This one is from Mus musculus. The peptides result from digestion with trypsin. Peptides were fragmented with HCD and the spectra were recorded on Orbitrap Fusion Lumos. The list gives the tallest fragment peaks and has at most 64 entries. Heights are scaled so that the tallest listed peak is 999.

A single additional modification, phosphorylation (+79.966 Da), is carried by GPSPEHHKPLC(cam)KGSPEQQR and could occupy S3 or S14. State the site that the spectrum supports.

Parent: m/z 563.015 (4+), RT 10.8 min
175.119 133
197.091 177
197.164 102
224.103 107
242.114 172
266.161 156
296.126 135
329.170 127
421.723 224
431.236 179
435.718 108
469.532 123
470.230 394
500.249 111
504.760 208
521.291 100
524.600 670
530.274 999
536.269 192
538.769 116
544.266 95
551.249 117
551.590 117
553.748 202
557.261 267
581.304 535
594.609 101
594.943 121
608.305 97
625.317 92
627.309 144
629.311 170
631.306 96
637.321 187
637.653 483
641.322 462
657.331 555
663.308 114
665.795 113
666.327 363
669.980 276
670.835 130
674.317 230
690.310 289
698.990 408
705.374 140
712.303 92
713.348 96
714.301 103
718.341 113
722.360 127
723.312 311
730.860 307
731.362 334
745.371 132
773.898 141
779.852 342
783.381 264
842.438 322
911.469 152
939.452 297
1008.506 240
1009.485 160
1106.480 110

A modification at S14 accounts for b3 at 242.114, y16^3 at 669.980 and y11^2 at 690.310, whereas one at S3 does not. The site is S14: GPSPEHHKPLC(cam)KGS(ph)PEQQR.

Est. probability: 99%
What each peak is: y1 = 175.119; b3-H2O = 224.103; b3 = 242.114; y5^2 = 329.170; y3 = 431.236; b8^2 = 435.718; y14^3 = 594.609; y14^3 M+1 = 594.943; int(PEHHK) = 629.311; y11-H3PO4^2 = 641.322; y5 = 657.331; y16^3 = 669.980; y11^2 = 690.310; y17^3 = 698.990; y12-H3PO4^2 = 705.374; y13-H3PO4^2 = 773.898; y7-H3PO4 = 783.381; y8-H3PO4 = 911.469